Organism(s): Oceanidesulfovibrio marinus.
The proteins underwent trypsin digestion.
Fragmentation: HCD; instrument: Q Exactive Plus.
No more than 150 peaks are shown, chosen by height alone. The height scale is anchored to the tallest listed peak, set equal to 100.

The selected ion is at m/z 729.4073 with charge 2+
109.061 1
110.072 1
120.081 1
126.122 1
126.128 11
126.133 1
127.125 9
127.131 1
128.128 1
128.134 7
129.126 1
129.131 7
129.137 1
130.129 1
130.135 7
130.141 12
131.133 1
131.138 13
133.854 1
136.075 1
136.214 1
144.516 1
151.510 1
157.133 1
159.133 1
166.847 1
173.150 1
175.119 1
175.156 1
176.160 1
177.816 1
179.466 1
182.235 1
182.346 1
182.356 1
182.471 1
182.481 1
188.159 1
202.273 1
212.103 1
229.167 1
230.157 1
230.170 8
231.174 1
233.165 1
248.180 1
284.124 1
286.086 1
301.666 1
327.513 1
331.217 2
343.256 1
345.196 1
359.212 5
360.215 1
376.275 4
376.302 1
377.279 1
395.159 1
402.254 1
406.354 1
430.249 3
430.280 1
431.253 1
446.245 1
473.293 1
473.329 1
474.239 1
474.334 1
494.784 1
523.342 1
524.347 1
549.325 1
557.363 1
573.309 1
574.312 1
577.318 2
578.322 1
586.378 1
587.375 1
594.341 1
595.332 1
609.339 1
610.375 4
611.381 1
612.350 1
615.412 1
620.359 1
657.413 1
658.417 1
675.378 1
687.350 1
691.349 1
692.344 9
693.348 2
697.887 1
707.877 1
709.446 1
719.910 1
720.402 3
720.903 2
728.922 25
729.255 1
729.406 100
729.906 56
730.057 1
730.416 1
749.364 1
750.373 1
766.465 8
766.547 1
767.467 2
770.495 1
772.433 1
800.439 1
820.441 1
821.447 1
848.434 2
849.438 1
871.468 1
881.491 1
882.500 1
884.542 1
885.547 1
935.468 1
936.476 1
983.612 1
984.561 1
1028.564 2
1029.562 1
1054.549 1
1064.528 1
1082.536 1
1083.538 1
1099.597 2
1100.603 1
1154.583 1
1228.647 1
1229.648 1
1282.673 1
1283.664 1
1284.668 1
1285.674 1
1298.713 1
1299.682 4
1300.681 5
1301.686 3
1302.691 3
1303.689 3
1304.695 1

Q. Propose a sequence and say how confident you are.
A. [TMT6plex]-EAFN[Deamidated]GVSFK[TMT6plex] (very high)

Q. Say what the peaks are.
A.
120.08	F immonium
126.12	reporter ion
126.13	reporter ion
126.13	reporter ion
127.13	reporter ion
127.13	reporter ion
128.13	reporter ion
128.13	reporter ion
129.13	reporter ion
129.13	reporter ion
129.14	reporter ion
130.13	reporter ion
130.14	reporter ion
130.14	reporter ion
131.13	reporter ion
131.14	reporter ion
230.17	whole tag
231.17	whole tag M+1
331.22	a1
359.21	b1
360.22	b1 M+1
376.28	y1
377.28	y1 M+1
402.25	a2
430.25	b2
431.25	b2 M+1
523.34	y2
524.35	y2 M+1
549.33	a3
577.32	b3
578.32	b3 M+1
610.38	y3
611.38	y3 M+1
692.34	b4
693.35	b4 M+1
709.45	y4
720.40	precursor-H2O^2+
720.90	precursor-H2O^2+ M+1
729.41	precursor^2+
729.91	precursor^2+ M+1
749.36	b5
750.37	b5 M+1
766.47	y5
767.47	y5 M+1
820.44	a6
821.45	a6 M+1
848.43	b6
849.44	b6 M+1
881.49	y6
882.50	y6 M+1
935.47	b7
936.48	b7 M+1
1028.56	y7
1029.56	y7 M+1
1064.53	b8-H2O
1082.54	b8
1083.54	b8 M+1
1099.60	y8
1100.60	y8 M+1

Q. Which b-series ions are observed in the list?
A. b1, b2, b3, b4, b5, b6, b7 and b8.

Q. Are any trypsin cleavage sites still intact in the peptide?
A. Zero missed sites.